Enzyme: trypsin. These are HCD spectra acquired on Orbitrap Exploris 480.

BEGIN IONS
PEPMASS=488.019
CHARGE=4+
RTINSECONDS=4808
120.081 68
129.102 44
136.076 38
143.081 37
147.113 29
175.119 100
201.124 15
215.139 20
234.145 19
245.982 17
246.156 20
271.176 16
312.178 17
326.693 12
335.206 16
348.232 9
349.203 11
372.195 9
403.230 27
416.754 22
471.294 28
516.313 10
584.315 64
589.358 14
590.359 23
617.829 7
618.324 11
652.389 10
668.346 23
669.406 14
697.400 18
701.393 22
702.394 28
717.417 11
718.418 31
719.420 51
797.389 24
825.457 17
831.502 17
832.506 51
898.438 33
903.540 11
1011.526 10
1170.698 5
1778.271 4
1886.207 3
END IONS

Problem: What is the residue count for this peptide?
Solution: Residue count: 16.

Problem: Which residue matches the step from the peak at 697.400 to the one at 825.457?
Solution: The residue mass of glutamine (Q) is 128.059, which matches the gap of 128.057.

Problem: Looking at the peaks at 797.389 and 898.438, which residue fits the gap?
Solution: Observed 101.049, residue mass 101.048, matched to threonine (T).

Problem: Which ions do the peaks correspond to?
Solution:
ion	m/z
y1 +R	175.119
y2 +H	312.178
y5 +NEL	668.346
y6 +E	797.389
y7 +T	898.438
y8 +L	1011.526
b5	584.315
b6 +L	697.400
b6++	349.203
b7 +Q	825.457
y10-H2O++	617.829
y10-NH3++	618.324
a6	669.406

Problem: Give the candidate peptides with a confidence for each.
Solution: LRAENLQLLTENELHR
Certainty: 99%

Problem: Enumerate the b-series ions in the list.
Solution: b5, b6 and b7.